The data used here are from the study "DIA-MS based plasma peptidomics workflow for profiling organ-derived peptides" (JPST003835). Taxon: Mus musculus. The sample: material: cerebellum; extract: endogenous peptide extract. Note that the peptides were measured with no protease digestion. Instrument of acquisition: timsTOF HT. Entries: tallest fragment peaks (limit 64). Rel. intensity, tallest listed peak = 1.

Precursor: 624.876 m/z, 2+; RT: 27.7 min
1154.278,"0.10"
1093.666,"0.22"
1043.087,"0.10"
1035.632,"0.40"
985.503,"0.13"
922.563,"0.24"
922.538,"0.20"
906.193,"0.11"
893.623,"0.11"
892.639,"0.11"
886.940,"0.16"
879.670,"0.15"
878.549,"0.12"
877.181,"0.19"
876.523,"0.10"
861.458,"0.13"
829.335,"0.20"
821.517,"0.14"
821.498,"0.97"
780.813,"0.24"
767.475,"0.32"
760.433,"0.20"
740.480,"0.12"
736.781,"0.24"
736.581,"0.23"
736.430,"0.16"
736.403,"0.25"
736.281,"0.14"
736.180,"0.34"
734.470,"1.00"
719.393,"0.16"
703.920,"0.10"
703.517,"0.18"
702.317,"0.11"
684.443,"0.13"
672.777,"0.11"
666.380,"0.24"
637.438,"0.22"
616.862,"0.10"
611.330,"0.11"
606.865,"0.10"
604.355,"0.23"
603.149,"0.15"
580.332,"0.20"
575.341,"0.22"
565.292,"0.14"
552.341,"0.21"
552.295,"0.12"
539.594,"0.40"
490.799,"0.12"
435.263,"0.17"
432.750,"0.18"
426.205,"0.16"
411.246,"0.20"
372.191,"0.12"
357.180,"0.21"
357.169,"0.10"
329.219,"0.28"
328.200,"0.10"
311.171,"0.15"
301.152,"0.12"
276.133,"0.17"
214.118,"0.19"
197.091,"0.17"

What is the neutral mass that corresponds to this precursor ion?
By the relation M = (m/z − 1.00728) × 2, M is 1247.737 Da.

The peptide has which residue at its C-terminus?
Histidine (H)

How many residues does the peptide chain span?
11 amino acid residues.

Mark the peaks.
197.091 -> b2-NH3, 214.118 -> b2, 411.246 -> y7 2+, 490.799 -> b9 2+, 575.341 -> y10 2+, 734.470 -> y6, 821.498 -> y7, 922.538 -> y8, 1035.632 -> y9, 1093.666 -> b10

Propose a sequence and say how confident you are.
#1 VNITSPVRLIH [99%]

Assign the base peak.
The m/z 734.470 peak is y6, meaning the last 6 residues (PVRLIH), charge 1+.